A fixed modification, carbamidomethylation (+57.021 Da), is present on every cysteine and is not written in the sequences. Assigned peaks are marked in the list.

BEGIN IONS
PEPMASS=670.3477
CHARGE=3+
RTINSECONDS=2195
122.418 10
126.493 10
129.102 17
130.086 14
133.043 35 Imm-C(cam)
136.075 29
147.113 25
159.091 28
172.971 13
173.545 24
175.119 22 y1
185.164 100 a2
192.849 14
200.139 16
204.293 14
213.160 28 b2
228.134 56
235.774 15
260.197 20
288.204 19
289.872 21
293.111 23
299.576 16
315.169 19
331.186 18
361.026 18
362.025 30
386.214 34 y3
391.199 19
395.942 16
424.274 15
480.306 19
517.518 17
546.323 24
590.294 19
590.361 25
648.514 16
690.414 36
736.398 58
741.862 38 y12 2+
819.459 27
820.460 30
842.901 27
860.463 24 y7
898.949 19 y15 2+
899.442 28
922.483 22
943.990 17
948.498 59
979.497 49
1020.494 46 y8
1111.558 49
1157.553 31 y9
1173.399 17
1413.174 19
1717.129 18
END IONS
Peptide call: IVLSNPDLHCVEFVPNR
Confidence in the match: 90%
PTMs: only the fixed ones
Molecular formula: C89H141N25O26S
Calculated mass: 2008.0200 Da
Error: +0.6 ppm
Share of listed intensity explained: 26%
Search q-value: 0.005
Observed mass: 2008.021 Da
Order not fixed by the main ion series: I1-V2, L3-N5, P6-L8, V11-V14, P15-N16

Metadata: Cleavage enzyme: trypsin. Run on Orbitrap Fusion.